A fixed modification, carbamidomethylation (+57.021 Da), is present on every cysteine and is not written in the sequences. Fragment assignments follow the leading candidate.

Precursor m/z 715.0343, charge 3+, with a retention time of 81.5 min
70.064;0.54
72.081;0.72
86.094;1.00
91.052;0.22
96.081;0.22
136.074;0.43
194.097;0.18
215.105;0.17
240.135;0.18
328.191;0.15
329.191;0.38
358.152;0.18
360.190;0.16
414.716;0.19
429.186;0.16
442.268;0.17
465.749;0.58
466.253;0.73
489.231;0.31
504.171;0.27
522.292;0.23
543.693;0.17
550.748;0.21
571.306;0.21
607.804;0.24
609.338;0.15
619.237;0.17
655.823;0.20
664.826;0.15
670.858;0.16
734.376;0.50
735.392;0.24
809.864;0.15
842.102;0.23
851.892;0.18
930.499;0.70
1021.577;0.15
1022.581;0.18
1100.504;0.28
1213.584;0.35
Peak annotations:
329.191	y3
442.268	y4
734.376	y6
930.499	y8
465.749	y8^2+
522.292	y9^2+
194.097	b3^2+
571.306	b5
1100.504	b10
550.748	b10^2+
1213.584	b11
655.823	b12^2+
240.135	b2-H2O
360.190	int PVY
489.231	int PVYE
70.064	immonium P
72.081	immonium V
86.094	immonium L/I
136.074	immonium Y
Ranked matches:
1) EKEALEDAVDLPVYELPGR - high, 90%
Modified residues: none; Chemical formula: C95H151N23O33; Precursor error: -1.6 ppm; Matched intensity: 62%; Cleavages seen: 8 of 18; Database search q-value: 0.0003; Protein match: Translation initiation factor 6 (eif6, I3R0W0); Position in protein: 77-95; Residues whose order the peaks leave open: E1-E3, A4-L5, E6-D10, Y14-E15, P17-R19

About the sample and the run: The specimen is from Haloferax mediterranei ATCC 33500. The proteins had been digested by trypsin. Method used for fragmentation: CID.